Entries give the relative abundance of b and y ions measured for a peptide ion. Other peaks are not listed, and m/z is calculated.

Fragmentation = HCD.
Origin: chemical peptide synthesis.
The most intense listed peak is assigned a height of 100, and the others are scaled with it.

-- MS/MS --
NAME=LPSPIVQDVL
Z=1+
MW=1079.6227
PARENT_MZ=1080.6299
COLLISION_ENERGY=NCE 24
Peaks
(211.14 2) b2
(298.18 1) b3
(395.23 5) b4
(474.26 4) y4
(508.31 23) b5
(573.32 3) y5
(607.38 41) b6
(735.44 29) b7
(783.46 44) y7
(850.47 45) b8
(870.49 14) y8
(949.54 100) b9
(967.55 11) y9

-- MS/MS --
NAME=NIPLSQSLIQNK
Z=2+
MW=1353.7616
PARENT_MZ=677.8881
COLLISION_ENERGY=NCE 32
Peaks
(147.11 8) y1
(228.13 22) b2
(261.16 18) y2
(325.19 4) b3
(389.21 19) y3
(502.30 19) y4
(564.32 96) y10++
(615.38 8) y5
(702.41 27) y6
(830.47 13) y7
(917.51 76) y8
(1030.59 21) y9
(1127.64 100) y10

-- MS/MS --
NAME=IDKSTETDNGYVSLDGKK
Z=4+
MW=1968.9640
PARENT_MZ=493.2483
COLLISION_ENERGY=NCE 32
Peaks
(147.11 23) y1
(229.12 11) b2
(324.19 9) y6++
(332.23 17) y3
(373.72 15) y7++
(447.26 25) y4
(483.77 11) y9++
(531.24 10) b10++
(540.79 6) y10++
(560.34 20) y5
(647.37 100) y6
(674.34 10) b6
(746.44 33) y7
(909.50 5) y8
(966.53 7) y9

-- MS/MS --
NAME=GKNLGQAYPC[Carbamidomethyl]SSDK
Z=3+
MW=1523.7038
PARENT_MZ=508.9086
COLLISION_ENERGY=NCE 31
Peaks
(147.11 15) y1
(186.12 3) b2
(262.14 3) y2
(299.67 2) b6++
(335.19 5) b7++
(347.15 40) y6++
(349.17 4) y3
(428.68 3) y7++
(436.20 13) y4
(470.27 2) b5
(596.23 13) y5
(598.33 7) b6
(669.37 27) b7
(693.29 100) y6
(832.43 6) b8
(856.35 6) y7
(927.39 4) y8

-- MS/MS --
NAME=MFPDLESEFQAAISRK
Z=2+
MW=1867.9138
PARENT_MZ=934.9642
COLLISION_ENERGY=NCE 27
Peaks
(279.12 3) b2
(390.25 2) y3
(645.40 3) y6
(689.87 9) y12++
(795.91 100) y14++
(869.44 10) y15++
(920.53 2) y8
(1049.57 2) y9
(1136.61 12) y10
(1265.65 7) y11
(1378.73 2) y12
(1493.76 3) y13
(1590.81 10) y14

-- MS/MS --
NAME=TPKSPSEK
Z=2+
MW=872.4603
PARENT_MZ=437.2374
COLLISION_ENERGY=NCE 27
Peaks
(147.11 31) y1
(199.11 21) b2
(276.16 3) y2
(327.20 4) b3
(338.19 41) y6++
(386.71 100) y7++
(414.23 5) b4
(460.24 17) y4
(547.27 41) y5
(598.32 3) b6
(675.37 46) y6
(727.36 21) b7
(772.42 10) y7

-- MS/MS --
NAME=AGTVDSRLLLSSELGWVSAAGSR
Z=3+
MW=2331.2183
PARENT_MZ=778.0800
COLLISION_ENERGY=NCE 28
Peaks
(175.12 5) y1
(230.11 3) b3
(262.15 2) y2
(319.17 11) y3
(390.21 16) y4
(417.22 5) y8++
(457.26 4) b9++
(461.25 23) y5
(502.27 3) y10++
(513.80 5) b10++
(548.28 100) y6
(557.32 7) b11++
(647.35 75) y7
(665.35 27) b13++
(710.36 3) y14++
(721.90 11) b14++
(750.41 11) b15++
(800.43 5) b8
(833.43 32) y8
(843.45 11) b16++
(890.45 73) y9
(892.98 4) b17++
(913.51 8) b9
(936.50 4) b18++
(1003.53 19) y10
(1026.59 12) b10
(1113.63 6) b11
(1200.66 4) b12
(1219.61 4) y12
(1306.64 4) y13
(1329.70 15) b13
(1442.78 6) b14
(1499.81 15) b15

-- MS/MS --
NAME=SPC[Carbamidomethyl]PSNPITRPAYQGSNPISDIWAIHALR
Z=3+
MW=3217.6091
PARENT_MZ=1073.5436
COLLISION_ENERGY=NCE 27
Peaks
(175.12 30) y1
(185.09 20) b2
(288.20 17) y2
(345.12 60) b3
(359.24 16) y3
(496.30 65) y4
(609.38 15) y5
(643.25 39) b6
(680.42 42) y6
(696.39 35) y12++
(866.50 85) y7
(914.43 83) b17++
(954.43 13) b9
(962.95 22) b18++
(979.58 44) y8
(1019.49 21) b19++
(1055.05 20) y19++
(1094.61 43) y9
(1110.54 26) b10
(1120.52 26) b21++
(1177.07 18) b22++
(1181.64 64) y10
(1183.62 24) y21++
(1288.69 100) y23++
(1345.71 17) y24++
(1391.78 70) y12
(1437.75 78) y26++
(1827.84 15) b17